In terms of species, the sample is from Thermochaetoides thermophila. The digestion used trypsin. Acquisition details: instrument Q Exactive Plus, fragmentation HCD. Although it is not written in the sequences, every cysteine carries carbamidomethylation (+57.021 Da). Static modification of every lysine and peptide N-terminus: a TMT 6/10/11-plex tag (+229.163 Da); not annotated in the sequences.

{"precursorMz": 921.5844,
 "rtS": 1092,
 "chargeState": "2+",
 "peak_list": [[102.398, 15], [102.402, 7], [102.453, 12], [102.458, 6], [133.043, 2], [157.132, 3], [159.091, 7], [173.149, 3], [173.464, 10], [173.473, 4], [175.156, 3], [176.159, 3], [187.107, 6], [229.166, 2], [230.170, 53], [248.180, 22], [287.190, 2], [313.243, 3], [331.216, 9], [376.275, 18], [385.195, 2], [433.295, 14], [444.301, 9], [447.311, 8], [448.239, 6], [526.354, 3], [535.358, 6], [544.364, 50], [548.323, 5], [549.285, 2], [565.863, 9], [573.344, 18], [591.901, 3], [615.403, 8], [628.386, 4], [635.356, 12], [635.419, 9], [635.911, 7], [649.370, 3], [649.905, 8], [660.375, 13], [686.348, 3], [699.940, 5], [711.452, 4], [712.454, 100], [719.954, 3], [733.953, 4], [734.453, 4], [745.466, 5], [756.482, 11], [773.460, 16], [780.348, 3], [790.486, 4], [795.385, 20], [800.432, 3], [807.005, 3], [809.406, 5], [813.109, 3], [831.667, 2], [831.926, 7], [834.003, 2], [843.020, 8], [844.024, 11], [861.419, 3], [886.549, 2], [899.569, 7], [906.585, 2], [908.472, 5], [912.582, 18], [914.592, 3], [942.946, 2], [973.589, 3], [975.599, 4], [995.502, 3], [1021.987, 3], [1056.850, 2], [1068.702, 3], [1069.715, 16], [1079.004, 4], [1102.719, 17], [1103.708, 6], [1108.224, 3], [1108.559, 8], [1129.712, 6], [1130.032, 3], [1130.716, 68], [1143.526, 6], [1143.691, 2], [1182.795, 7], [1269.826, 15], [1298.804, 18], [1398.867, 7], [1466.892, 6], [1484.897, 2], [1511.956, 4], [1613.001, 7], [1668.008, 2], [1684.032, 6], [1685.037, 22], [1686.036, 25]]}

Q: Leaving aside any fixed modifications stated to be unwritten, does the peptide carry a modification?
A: No.

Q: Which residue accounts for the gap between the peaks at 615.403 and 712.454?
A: The residue matching the gap of 97.051 is proline (P), residue mass 97.053.

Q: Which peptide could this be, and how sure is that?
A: TLESLKPAPAK (confidence 0.99)

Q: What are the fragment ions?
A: tag ion at 230.17; b1 at 331.22; y1 at 376.28; b2 at 444.30; y2 at 447.31; y3-H2O at 526.35; y6++ at 535.36; y3 at 544.36; b6++ at 565.86; b3 at 573.34; y7++ at 591.90; y4 at 615.40; y8++ at 635.42; b8++ at 649.91; b4 at 660.38; y9++ at 699.94; y5 at 712.45; b10++ at 733.95; b10++ M+1 at 734.45; a5 at 745.47; y10++ at 756.48; b5 at 773.46; parent-H2O++ at 912.58; y6 at 1069.72; a6 at 1102.72; b6 at 1130.72; y7 at 1182.80; y8 at 1269.83; b8 at 1298.80; y9 at 1398.87; b10 at 1466.89; y10 at 1511.96

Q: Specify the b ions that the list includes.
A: b1, b2, b3, b4, b5, b6, b8 and b10.

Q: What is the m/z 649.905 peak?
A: It is b8++ at m/z 649.905: the first 8 residues (TLESLKPA), charge 2+.

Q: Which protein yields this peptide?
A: Meiotic expression up-regulated protein 6 PH domain-containing protein (CTHT_0073550, G0SHV9, Chaetomium thermophilum), residues 217 to 227.

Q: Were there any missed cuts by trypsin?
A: No.